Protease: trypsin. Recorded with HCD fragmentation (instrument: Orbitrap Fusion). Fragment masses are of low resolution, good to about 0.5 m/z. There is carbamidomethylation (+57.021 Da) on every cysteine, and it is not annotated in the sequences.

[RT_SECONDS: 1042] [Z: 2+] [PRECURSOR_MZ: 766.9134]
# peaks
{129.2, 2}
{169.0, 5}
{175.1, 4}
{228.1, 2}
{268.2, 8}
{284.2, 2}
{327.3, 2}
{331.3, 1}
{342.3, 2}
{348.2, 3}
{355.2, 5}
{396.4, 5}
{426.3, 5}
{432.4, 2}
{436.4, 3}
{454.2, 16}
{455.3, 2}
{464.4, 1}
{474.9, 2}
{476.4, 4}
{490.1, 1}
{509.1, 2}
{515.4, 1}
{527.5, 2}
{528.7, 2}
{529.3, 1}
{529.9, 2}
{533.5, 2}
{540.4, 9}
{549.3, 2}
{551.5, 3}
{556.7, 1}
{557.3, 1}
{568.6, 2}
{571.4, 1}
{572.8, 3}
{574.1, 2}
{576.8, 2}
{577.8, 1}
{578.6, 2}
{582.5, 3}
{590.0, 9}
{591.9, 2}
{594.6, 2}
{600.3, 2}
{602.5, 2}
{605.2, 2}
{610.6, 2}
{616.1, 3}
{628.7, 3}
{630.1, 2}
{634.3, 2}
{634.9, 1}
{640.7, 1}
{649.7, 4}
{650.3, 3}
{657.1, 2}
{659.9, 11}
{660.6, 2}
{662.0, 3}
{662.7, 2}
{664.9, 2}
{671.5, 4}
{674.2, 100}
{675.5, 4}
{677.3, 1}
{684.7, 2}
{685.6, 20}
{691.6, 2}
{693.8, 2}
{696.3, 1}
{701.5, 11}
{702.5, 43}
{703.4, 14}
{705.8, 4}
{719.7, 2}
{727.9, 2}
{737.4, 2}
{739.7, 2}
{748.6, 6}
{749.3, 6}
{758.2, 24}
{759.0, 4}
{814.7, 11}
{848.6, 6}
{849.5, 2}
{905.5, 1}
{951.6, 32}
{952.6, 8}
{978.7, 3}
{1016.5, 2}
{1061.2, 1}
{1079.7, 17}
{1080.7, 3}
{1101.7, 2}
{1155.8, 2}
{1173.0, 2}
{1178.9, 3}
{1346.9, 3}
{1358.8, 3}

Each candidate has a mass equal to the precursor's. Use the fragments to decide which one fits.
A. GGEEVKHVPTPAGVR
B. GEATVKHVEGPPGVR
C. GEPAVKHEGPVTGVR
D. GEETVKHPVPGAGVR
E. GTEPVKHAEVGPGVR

C, GEPAVKHEGPVTGVR. Matching the b and y ions to the spectrum gives 7 for A, 9 for B, 25 for C, 8 for D and 6 for E.

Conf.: 0.99
Marked peaks: 674.2 is y13++ | 702.5 is b7-NH3 | 951.6 is y9 | 758.2 is prec-H2O++ | 685.6 is y7 | 1079.7 is y10 | 454.2 is b5 | 703.4 is b7-NH3 isotope | 701.5 is b7-H2O | 814.7 is y8 | 590.0 is y11++ | 540.4 is y10++ | 952.6 is y9 isotope | 848.6 is b8 | 426.3 is a5 | 355.2 is b4 | 175.1 is y1 | 476.4 is y9++ | 1178.9 is y11 | 436.4 is b5-H2O | 1080.7 is y10 isotope | 582.5 is b6 | 1346.9 is y13 | 1358.8 is b14 | 455.3 is b5 isotope | 849.5 is b8 isotope